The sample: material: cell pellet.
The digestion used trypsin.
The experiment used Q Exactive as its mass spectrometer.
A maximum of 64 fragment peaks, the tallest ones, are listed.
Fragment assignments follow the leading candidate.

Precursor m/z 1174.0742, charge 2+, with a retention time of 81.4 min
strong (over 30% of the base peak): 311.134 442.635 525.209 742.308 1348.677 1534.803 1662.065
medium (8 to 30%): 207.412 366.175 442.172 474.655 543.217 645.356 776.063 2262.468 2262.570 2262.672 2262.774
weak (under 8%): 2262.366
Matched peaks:
311.134: b3
442.172: b4
525.209: b5-H2O
543.217: b5
645.356: y5
742.308: b7
1348.677: y12
1534.803: y14
Putative IDs:
- [Gln->pyro-Glu]-QQAMTQAASVTETASTIEEIVR (0.90)
Molecular formula: C97H163N27O38S
Precursor error: -1.5 ppm
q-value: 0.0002
Source protein: Methyl-accepting chemotaxis protein (HMPREF9195_00325, A0AA87NN47)
Residues: 440-461
Observed mass: 2346.134 Da
Residues whose order the peaks leave open: Q1-A3, Q6-A7, S9-V10, T11-I17, E18-R22